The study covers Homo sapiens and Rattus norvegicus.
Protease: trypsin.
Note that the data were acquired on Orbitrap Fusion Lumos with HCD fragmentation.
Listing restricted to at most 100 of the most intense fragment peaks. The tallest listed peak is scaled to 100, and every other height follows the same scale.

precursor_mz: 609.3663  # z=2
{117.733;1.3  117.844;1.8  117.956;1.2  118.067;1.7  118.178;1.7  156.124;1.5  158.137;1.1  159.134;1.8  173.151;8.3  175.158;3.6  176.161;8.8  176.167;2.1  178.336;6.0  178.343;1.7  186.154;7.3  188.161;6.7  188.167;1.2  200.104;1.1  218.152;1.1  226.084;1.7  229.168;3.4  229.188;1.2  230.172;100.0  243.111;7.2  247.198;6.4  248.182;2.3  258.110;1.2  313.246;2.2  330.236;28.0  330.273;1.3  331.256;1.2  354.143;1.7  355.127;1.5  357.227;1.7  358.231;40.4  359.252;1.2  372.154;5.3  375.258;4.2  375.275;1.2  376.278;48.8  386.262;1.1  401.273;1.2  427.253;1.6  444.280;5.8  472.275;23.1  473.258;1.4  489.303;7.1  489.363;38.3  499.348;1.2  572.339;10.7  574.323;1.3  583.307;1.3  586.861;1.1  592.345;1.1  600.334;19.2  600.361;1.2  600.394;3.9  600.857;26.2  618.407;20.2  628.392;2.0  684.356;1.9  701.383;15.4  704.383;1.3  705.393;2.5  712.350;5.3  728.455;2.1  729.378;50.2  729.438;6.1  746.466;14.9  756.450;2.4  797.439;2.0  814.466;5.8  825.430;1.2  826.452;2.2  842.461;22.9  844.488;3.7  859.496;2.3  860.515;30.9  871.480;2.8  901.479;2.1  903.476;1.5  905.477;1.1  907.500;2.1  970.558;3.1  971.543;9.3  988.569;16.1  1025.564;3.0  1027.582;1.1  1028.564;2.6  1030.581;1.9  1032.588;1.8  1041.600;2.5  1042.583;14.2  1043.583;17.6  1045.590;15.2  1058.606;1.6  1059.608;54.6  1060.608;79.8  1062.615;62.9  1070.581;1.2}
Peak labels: y1 +K(+229.16) 376.278; y2 +I 489.363; y3 +E 618.407; y6 +GAN 860.515; b1 +(+229.16)-Q 358.231; b4 +GAN 600.334; b5 +E 729.378; b6 +I 842.461; y1-NH3 359.252; y3-H2O 600.394; b4-NH3 583.307; b5-NH3 712.350; b6-NH3 825.430; a1 330.236; a4 572.339; a5 701.383; a6 814.466; precursor-H2O(2+) 600.361; precursor-NH3(2+) 600.857; int. GAN 243.111; int. GANE 372.154; whole tag 230.172
Call: (+229.16)-QGANEIK(+229.16)
Estimated confidence: 55%
Competing matches: none
Measured neutral mass: 1216.718 Da